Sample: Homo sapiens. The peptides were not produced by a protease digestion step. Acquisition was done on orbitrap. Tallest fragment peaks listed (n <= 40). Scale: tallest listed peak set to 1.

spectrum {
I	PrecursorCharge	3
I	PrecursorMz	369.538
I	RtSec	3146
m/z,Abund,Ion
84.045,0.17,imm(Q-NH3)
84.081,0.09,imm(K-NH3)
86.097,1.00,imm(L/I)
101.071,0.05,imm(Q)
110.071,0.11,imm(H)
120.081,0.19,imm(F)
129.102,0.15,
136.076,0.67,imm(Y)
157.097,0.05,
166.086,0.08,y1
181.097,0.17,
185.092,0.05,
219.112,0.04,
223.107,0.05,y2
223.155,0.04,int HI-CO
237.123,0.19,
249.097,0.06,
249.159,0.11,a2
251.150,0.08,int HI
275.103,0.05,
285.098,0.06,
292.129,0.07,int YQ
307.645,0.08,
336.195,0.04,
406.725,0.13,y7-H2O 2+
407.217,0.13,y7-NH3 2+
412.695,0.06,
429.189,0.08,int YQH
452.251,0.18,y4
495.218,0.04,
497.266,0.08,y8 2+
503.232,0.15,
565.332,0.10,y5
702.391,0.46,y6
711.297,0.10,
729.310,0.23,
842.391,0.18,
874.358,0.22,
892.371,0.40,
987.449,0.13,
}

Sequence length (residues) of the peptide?
The peptide is 9 residues long.

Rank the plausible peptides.
LYQHIKTGF
Est. probability: 99%
Lower-ranked matches: nothing close

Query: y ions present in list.
y1, y2, y4, y5, y6 and y8.

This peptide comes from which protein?
Protein MON2 homolog (MON2, Q7Z3U7), residues 1283 to 1291.